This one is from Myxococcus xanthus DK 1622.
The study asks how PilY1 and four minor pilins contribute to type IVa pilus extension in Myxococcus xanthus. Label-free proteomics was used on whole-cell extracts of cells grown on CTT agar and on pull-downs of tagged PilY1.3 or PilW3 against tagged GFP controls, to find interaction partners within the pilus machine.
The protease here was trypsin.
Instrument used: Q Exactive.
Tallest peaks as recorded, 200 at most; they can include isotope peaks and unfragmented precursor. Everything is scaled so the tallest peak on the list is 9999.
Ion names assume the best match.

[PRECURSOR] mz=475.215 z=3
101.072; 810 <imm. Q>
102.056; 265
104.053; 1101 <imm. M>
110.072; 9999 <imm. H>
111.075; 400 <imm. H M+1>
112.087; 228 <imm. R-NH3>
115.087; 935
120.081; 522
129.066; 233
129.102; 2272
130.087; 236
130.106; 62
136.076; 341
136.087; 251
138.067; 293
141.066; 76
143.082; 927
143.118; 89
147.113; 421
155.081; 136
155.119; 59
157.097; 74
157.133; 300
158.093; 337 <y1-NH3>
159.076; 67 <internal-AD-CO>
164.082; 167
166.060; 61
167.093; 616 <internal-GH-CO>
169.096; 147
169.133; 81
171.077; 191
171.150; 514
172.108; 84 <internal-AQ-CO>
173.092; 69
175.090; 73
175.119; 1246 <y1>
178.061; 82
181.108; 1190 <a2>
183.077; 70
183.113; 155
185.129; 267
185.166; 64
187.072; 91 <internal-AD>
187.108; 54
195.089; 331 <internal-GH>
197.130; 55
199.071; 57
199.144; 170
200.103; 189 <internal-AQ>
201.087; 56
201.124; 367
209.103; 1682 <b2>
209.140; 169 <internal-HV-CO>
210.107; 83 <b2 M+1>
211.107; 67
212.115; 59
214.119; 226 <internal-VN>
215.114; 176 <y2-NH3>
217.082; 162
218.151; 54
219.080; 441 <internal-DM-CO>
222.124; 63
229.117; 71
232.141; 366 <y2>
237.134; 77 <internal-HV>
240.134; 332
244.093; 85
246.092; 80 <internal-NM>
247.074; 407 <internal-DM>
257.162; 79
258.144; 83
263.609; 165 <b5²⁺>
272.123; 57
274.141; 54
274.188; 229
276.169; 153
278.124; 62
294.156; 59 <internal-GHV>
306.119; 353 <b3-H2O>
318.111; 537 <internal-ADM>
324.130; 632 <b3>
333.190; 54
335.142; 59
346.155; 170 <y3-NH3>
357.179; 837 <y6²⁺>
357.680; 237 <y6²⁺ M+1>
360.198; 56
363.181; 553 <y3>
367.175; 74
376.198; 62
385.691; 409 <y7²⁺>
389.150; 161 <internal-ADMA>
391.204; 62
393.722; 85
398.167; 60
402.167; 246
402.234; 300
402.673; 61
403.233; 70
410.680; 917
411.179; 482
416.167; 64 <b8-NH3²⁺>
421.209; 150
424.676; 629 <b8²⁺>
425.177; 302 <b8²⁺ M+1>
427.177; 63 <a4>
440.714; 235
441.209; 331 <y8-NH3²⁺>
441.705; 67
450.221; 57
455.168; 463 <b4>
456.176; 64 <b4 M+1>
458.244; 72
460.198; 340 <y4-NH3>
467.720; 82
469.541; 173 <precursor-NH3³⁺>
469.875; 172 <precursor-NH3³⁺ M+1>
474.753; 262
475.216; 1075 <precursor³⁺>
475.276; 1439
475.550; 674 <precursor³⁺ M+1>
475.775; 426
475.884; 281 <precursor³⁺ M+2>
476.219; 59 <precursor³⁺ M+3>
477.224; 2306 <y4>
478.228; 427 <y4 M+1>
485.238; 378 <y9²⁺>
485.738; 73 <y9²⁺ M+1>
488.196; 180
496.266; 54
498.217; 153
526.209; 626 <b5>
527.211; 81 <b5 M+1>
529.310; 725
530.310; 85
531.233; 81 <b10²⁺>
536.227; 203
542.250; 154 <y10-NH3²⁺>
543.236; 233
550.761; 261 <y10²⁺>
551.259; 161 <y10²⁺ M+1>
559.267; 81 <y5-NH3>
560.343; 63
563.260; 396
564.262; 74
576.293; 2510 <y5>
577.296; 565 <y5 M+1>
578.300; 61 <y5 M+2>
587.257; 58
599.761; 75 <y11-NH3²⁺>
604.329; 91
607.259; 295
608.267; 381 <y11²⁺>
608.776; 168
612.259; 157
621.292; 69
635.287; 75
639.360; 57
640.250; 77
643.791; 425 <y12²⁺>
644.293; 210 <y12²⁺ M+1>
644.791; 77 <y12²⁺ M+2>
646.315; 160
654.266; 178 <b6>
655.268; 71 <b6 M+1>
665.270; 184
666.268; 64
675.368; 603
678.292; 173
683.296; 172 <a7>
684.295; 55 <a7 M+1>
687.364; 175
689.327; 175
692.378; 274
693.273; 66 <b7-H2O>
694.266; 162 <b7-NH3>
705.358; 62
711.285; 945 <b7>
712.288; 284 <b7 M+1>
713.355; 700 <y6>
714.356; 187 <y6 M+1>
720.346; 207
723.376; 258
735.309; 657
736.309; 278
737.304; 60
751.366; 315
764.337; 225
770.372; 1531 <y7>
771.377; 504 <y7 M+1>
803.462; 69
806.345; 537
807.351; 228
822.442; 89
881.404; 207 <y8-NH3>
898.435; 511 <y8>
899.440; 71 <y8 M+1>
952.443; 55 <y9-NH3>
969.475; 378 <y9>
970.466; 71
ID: HADMAQGHVNMGR
Probability: 99%
Could also be: none
PTMs: none
Calculated monoisotopic mass: 1422.6245 Da
Intensity explained: 64%
Bonds covered: 12 of 12
Source protein: Aha1 domain protein (MXAN_0676, Q1DEH9)
Protein positions: 80-92
Neutral mass: 1422.623 Da